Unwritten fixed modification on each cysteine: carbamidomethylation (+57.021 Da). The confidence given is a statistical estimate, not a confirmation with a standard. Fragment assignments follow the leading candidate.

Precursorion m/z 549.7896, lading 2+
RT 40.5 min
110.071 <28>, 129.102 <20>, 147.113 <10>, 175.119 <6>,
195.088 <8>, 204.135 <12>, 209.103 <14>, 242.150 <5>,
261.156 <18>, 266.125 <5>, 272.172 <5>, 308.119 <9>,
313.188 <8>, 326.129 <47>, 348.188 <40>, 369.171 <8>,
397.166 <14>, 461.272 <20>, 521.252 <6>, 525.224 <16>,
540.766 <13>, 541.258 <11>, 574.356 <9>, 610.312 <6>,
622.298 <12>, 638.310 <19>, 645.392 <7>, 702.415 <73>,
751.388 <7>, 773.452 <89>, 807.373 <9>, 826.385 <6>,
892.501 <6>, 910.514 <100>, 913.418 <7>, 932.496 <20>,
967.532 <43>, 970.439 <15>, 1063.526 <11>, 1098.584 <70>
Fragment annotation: y1 +K (147.113), y2 +G (204.135), y3 +G (261.156), y4 +S (348.188), y5 +I (461.272), y6 +I (574.356), y7 +A (645.392), y8 +G (702.415), y9 +A (773.452), y10 +H (910.514), y11 +G (967.532), b3 +MGH (326.129), b4 +A (397.166), b6 +GA (525.224), b7 +I (638.310), b8 +I (751.388), y1-H2O (129.102), y10-H2O (892.501), b3-H2O (308.119), a4 (369.171), a7 (610.312), GH internal (195.088), HA internal (209.103), GAI internal (242.150), GHA internal (266.125), AGAI internal (313.188), immonium H (110.071)
Sequence: MGHAGAIISGGK (confidence 99%)
Modified residues: none | Monoisotopic mass: 1097.5652 Da | Bonds covered: 11 of 11 | Precursor neutral mass: 1097.565 Da
Probable co-eluting peptide: QGSGFTNTMR (2+), giving y1 (175.119), y4 (521.252), y5 (622.298), y7 (826.385), y8 (913.418), y9 (970.439)

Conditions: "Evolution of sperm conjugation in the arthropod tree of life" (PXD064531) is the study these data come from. Conditions of this sample: organism: Cuerna striata; material: spermatostyles (pooled from several males); extract: SDS-PAGE gel slice, in-gel tryptic digest; fraction: gel slice 2. The proteins had been digested by trypsin. Data acquired on Orbitrap Fusion Lumos.